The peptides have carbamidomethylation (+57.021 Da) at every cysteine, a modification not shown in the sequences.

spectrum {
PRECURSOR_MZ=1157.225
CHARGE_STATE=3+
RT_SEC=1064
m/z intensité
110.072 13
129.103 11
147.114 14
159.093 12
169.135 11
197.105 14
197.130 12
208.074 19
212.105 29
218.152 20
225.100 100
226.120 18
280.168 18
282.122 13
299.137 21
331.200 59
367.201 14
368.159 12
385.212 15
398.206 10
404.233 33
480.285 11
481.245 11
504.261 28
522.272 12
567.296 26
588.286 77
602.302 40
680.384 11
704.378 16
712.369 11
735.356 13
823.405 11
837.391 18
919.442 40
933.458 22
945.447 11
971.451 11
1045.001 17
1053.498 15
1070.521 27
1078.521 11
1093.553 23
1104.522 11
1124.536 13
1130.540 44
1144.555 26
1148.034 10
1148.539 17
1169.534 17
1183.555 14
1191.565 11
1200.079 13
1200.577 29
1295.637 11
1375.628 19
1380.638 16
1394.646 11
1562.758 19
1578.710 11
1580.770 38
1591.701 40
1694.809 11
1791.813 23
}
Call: no reliable match

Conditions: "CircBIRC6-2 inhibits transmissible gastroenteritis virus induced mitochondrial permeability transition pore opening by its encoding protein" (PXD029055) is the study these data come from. Species sampled: Sus scrofa domesticus. Conditions of this sample: strain: IPEC-J2; material: cells; genotype: overexpression of Flag-BIRC6-236aa; treatment: TGEV infection; dose: 1 MOI; time: 12 h after infection. The proteins underwent trypsin digestion. Tandem mass spectra were obtained on Orbitrap Fusion Lumos by means of HCD fragmentation.